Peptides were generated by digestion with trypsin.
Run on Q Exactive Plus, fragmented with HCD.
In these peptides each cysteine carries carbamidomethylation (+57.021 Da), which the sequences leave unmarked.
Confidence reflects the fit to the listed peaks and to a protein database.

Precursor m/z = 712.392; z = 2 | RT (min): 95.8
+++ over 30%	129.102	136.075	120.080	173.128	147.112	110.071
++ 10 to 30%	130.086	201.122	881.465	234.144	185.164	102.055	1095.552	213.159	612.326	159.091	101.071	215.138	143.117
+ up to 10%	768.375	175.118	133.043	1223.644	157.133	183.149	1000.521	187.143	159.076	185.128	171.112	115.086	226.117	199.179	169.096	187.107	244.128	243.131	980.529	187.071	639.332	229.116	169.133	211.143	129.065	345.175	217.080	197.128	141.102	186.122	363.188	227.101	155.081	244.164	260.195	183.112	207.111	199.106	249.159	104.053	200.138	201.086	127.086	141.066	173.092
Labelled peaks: 102.055: Imm-E, 129.102: y1-H2O+, 130.086: y1-NH3+, 136.075: Imm-Y, 147.112: y1+, 173.128: a2+, 183.112: b2-H2O+, 201.122: b2+, 234.144: y2+, 345.175: y3-H2O+, 363.188: y3+, 612.326: y10++, 639.332: y5+, 768.375: y6+, 881.465: y7+, 980.529: y8+, 1095.552: y9+, 1223.644: y10+
Best candidate: TVKDVIEYIESK - probable, 90%
PTMs: none; Molecular formula: C64H106N14O22; Matched intensity: 49%; Measured neutral mass: 1422.769 Da; Residues the ladder does not order: T1-V2, Y8-I9